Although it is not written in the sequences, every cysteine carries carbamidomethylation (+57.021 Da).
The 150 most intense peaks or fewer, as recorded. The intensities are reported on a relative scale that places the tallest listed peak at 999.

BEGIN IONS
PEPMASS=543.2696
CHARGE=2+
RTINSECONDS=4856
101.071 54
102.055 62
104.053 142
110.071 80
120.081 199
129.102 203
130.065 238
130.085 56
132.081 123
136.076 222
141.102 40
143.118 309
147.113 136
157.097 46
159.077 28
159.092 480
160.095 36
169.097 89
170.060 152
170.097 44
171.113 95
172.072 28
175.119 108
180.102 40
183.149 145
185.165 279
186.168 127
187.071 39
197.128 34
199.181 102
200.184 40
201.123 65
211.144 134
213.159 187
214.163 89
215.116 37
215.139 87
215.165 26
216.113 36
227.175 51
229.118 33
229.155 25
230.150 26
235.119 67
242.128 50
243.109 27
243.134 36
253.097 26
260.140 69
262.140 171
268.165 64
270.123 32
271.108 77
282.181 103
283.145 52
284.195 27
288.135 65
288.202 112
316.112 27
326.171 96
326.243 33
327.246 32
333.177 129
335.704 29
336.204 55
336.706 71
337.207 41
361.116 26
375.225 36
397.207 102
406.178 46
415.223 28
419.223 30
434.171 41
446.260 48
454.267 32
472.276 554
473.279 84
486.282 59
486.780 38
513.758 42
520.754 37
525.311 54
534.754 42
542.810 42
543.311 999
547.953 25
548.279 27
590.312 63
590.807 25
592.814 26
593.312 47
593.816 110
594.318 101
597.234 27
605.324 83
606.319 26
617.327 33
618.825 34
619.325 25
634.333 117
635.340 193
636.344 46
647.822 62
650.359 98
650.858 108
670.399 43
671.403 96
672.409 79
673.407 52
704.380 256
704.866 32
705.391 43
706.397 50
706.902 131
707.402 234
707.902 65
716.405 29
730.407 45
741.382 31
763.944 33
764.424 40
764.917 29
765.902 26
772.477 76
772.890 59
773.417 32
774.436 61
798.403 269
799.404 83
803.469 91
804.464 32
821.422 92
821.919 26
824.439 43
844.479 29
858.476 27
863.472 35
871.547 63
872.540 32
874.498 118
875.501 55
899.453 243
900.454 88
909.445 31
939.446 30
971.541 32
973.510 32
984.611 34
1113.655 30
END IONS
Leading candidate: WTYYPLDK (99%)
Elemental formula: C54H72N10O14
Calculated mass: 1084.5229 Da
Mass error: +1.6 ppm
Share of listed intensity explained: 26%
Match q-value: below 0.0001
Protein: site-specific DNA-methyltransferase (adenine-specific) (RL4665, Q1MA91)
Location: 782-789
Ions assigned: [(129.10, "y1-H2O"), (130.09, "y1-NH3"), (136.08, "Imm-Y"), (147.11, "y1"), (159.09, "Imm-W"), (160.10, "Imm-W M+1"), (260.14, "a2"), (262.14, "y2"), (270.12, "b2-H2O"), (288.14, "b2"), (326.17, "internal PLD"), (375.23, "y3"), (454.27, "y4-H2O"), (472.28, "y4"), (473.28, "y4 M+1"), (534.75, "prec-NH3^2"), (617.33, "y5-H2O"), (635.34, "y5"), (636.34, "y5 M+1"), (798.40, "y6"), (799.40, "y6 M+1"), (899.45, "y7"), (900.45, "y7 M+1")]

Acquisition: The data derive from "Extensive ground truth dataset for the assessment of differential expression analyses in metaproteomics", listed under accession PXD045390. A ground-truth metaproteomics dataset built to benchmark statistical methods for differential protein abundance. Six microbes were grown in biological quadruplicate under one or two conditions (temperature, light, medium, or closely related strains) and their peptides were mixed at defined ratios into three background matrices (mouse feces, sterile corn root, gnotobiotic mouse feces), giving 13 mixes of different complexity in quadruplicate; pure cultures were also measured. Protein cleavage by trypsin. Fragmentation by HCD; spectra measured on Orbitrap Exploris 480.